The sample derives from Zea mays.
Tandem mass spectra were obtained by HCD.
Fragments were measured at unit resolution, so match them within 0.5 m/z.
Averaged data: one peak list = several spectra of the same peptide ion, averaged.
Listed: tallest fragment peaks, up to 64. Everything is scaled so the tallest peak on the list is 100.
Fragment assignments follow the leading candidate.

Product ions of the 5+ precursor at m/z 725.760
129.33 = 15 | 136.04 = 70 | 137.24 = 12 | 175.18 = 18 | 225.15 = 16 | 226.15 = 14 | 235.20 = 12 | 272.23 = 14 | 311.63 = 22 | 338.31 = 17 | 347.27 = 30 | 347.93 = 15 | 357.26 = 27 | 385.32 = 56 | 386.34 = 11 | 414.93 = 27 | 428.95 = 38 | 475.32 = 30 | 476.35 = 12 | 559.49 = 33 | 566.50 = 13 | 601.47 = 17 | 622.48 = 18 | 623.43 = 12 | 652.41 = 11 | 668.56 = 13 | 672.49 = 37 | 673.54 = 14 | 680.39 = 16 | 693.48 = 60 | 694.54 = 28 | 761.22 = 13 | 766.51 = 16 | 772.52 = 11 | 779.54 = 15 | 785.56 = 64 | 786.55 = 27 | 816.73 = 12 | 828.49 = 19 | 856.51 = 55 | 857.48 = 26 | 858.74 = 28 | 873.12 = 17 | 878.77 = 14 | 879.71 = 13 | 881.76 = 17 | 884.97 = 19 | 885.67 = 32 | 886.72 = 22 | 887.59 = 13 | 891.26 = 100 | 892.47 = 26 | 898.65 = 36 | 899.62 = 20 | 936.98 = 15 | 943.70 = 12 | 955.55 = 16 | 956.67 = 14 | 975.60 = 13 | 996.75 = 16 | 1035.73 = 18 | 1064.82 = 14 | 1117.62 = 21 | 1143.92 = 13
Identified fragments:
175.18 → y1
272.23 → y2
385.32 → y3
601.47 → y5
672.49 → y6
785.56 → y7
898.65 → y8
1035.73 → y9
761.22 → y13²⁺
881.76 → y15²⁺
1064.82 → y18²⁺
891.26 → y23³⁺
225.15 → b2
338.31 → b3
475.32 → b4
622.48 → b5
693.48 → b6
347.27 → b6²⁺
856.51 → b7
428.95 → b7²⁺
955.55 → b8
828.49 → a7
136.04 → immonium Y
386.34 → y3 M+1
476.35 → b4 M+1
673.54 → y6 M+1
694.54 → b6 M+1
786.55 → y7 M+1
857.48 → b7 M+1
899.62 → y8 M+1
Sequence: SHIHFAYVPGSDWHTQLQNEQNHLLATDLPR [confident]
PTMs: none; Elemental formula: C162H238N48O48; Theoretical neutral mass: 3623.7658 Da; Share of listed intensity explained: 61%; Cleavages seen: 18 of 30; Order not shown by the fragments: S1-H2, P9-W13, H14-Q16, L17-Q18, N19-N22, T27-D28